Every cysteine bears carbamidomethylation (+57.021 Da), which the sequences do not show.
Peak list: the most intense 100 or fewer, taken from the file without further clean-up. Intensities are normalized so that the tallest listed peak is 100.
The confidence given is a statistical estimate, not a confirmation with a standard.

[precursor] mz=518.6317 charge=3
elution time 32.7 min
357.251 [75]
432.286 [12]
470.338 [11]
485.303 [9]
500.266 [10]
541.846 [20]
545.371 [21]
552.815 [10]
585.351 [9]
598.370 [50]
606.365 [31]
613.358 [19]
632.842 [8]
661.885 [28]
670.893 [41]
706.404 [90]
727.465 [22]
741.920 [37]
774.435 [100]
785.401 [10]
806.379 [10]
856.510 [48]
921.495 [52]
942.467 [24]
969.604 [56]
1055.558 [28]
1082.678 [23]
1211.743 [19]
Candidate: AAAEELLEKEIPLK (0.99)
Precursor error: +1.3 ppm | Cleavages seen: 10 of 13 | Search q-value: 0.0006 | Measured neutral mass: 1552.873 Da | Residues whose order the peaks leave open: K9-E10, P12-K14
Assigned peaks: {"357.251": "y3", "470.338": "y4", "485.303": "y8++", "541.846": "y9++", "606.365": "y10++", "661.885": "y11-H2O++", "670.893": "y11++", "706.404": "y12++", "727.465": "y6", "741.920": "y13++", "856.510": "y7", "969.604": "y8", "1082.678": "y9", "1211.743": "y10"}

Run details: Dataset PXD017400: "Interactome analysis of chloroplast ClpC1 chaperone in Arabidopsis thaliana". Material from Arabidopsis thaliana was analysed. Experimental condition: material: rosette leaf, StrepTactin affinity eluate. The peptides come from proteins digested with trypsin. Mass spectrometer used: Q Exactive.